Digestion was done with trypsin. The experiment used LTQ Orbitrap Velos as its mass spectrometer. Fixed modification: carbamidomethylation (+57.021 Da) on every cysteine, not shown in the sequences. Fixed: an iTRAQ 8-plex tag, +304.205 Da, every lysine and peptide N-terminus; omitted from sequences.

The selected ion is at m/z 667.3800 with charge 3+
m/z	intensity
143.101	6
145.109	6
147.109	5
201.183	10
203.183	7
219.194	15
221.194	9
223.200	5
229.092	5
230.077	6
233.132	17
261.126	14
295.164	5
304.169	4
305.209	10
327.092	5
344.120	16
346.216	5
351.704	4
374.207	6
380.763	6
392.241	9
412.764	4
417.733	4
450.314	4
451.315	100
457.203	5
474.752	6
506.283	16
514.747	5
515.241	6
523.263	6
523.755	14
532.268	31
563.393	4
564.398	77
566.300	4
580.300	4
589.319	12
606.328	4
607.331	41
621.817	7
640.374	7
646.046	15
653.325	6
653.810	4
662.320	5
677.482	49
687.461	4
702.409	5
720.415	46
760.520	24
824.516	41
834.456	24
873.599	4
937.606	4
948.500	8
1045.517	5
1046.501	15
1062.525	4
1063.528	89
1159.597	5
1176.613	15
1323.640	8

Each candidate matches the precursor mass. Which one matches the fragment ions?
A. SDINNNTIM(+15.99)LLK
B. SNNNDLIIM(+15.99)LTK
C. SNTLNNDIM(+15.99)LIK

C; SNTLNNDIM(+15.99)LIK. Matches (b and y ions) = 10 for A, 3 for B and 15 for C.

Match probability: 99%
Peaks accounted for: 451.315 = y1, 564.398 = y2, 677.482 = y3, 824.516 = y4, 412.764 = y4++, 937.606 = y5, 392.241 = b1, 506.283 = b2, 607.331 = b3, 720.415 = b4, 834.456 = b5, 948.500 = b6, 1063.528 = b7, 1176.613 = b8, 1323.640 = b9, 760.520 = y4-CH4SO, 380.763 = y4-CH4SO++, 873.599 = y5-CH4SO, 589.319 = b3-H2O, 702.409 = b4-H2O, 1045.517 = b7-H2O, 1046.501 = b7-NH3, 646.046 = prec-CH4SO+++, 229.092 = NN internal, 230.077 = ND internal, 233.132 = IM(+15.99)-CO internal, 261.126 = IM(+15.99) internal, 344.120 = NND internal, 374.207 = IM(+15.99)L internal, 457.203 = LNND internal, 305.209 = whole tag